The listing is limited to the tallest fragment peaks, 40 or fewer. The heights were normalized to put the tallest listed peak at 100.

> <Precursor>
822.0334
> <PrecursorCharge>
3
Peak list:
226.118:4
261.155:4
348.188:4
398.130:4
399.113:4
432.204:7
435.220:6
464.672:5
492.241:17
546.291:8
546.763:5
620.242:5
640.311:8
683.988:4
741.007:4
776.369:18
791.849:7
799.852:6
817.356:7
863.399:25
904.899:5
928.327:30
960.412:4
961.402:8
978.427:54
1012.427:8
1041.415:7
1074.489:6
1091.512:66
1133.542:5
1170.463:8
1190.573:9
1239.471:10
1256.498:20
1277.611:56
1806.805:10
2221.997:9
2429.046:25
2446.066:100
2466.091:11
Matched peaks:
- y(2) +NK, 261.155
- y(3) +S, 348.188
- y(4) +S, 435.220
- y(5) +G, 492.241
- y(7) +HF, 776.369
- y(8) +S, 863.399
- y(8)²⁺, 432.204
- y(9) +D, 978.427
- y(10) +L, 1091.512
- y(11) +V, 1190.573
- y(12) +S, 1277.611
- y(17), 1806.805
- y(21)³⁺, 741.007
- y(9)-H2O, 960.412
- y(9)-NH3, 961.402
- y(10)-NH3, 1074.489
- b(4)-H2O, 398.130
- b(4)-NH3, 399.113
- b(9)-NH3, 928.327
- b(9)-NH3²⁺, 464.672
- b(10)-NH3, 1041.415
- b(11)-NH3, 1170.463
- b(12)-H2O, 1256.498
Shortlist:
#1 QN(deam)GDNKGDDIESVLDSHFGSSNK (prob. 0.95)
Bond coverage: 12 of 22; Protein match: CARDB domain-containing protein (NVIE_028570, A0A060HUM0); Protein positions: 568-590; Precursor neutral mass: 2463.078 Da; Order not fixed by the main ion series: Q1-N2, G3-K6, G7-E11, H17-F18, N22-K23

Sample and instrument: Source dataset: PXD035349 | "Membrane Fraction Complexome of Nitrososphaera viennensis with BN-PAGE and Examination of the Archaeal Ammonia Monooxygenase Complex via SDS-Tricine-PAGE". This one is from Nitrososphaera viennensis EN76. Conditions of this sample: strain: EN76; material: membrane fraction; medium: freshwater medium with ammonium chloride and pyruvate; setting: continuous bioreactor culture; extract: n-dodecyl-beta-D-maltoside solubilised membrane proteins, gel bands. Enzymatic digestion was performed using trypsin. The mass spectrometer was Q Exactive HF. Fragment m/z values are singly charged equivalents where a charge could be assigned, and as recorded otherwise.